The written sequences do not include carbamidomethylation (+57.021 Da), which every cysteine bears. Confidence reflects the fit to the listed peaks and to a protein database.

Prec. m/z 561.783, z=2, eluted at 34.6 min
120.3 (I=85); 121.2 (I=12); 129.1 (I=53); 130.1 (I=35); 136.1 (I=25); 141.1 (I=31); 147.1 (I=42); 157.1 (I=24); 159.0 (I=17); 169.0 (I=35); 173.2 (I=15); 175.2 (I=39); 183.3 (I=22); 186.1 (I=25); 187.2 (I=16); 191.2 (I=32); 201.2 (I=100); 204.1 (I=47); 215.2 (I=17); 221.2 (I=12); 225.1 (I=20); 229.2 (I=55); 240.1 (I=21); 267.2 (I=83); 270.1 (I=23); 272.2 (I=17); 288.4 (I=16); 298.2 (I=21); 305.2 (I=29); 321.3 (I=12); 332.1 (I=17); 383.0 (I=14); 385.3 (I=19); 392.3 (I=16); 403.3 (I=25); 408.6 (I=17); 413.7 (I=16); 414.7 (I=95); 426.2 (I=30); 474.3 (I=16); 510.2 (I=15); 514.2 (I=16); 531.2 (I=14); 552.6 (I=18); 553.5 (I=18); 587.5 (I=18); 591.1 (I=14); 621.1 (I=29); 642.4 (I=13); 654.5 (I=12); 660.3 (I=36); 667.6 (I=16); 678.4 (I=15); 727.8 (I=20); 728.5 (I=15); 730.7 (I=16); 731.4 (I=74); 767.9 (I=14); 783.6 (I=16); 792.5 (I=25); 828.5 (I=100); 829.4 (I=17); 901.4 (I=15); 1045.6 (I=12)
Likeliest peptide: FFPAEQAGGAK (98%)
Modifications: none
Elemental formula: C52H75N13O15
Monoisotopic mass: 1121.5506 Da
Explained intensity: 38%
Bonds covered: 7 of 10
Protein match: 2-dehydro-3-deoxy-phosphogluconate aldolase (eda, A0QP88)
Residues: 129-139
Measured neutral mass: 1121.551 Da
Residues the ladder does not order: G8-A10
Assigned peaks:
mz,ion
147.1,y1
332.1,y4
403.3,y5
531.2,y6
660.3,y7
731.4,y8
828.5,y9
414.7,y9++
392.3,b3
129.1,y1-H2O
201.2,y2-NH3
514.2,y6-NH3
267.2,a2
829.4,y9 isotope

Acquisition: The sample was prepared from Mycolicibacterium smegmatis. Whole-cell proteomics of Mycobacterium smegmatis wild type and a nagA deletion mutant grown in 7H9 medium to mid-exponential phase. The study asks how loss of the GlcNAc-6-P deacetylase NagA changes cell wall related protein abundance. Experimental condition: material: whole cells; medium: Middlebrook 7H9; time: mid-exponential phase (OD600 0.8); genotype: wild type. Digestion of the proteins employed trypsin. These spectra were measured on Orbitrap Fusion. Expect fragment mass errors of up to 0.5 m/z.